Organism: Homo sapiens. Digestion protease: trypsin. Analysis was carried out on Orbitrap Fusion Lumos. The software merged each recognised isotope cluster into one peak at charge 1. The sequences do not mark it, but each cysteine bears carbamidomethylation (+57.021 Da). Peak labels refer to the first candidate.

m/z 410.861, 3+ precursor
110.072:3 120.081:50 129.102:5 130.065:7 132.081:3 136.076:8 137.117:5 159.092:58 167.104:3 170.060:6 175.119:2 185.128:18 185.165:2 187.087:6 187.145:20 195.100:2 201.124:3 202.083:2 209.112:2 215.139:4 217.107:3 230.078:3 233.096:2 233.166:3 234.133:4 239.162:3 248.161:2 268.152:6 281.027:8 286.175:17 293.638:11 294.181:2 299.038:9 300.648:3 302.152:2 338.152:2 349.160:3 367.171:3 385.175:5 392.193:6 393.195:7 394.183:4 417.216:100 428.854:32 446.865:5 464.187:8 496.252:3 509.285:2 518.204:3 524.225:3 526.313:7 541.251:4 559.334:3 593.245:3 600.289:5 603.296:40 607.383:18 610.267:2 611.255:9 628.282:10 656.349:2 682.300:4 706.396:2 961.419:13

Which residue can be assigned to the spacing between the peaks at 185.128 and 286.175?
The gap equals 101.047 and corresponds to threonine (T), which has a residue mass of 101.048.

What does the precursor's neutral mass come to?
The neutral mass is 1229.561 Da, from (m/z − 1.00728) × 3.

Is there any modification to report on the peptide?
Yes, this peptide carries a heavy SILAC label on K2 and a heavy SILAC label on R9.

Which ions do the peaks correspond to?
185.13 y1 +R[+10.0083], 286.18 y2 +T, 417.22 y3 +M, 209.11 y3^2, 603.30 y4 +W, 302.15 y4^2, 367.17 b3 +DK[+8.0142]D, 628.28 b5 +NF, 293.64 y4-NH3^2, 961.42 y7-H2O, 234.13 b2-H2O, 349.16 b3-H2O, 464.19 b4-NH3, 610.27 b5-H2O, 611.26 b5-NH3, 600.29 a5, 202.08 int(DN-CO), 230.08 int(DN), 233.10 int(MT), 120.08 F immonium, 159.09 W immonium

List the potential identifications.
DK[+8.0142]DNFWMTR[+10.0083] (secure)

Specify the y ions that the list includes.
y1, y2, y3 and y4.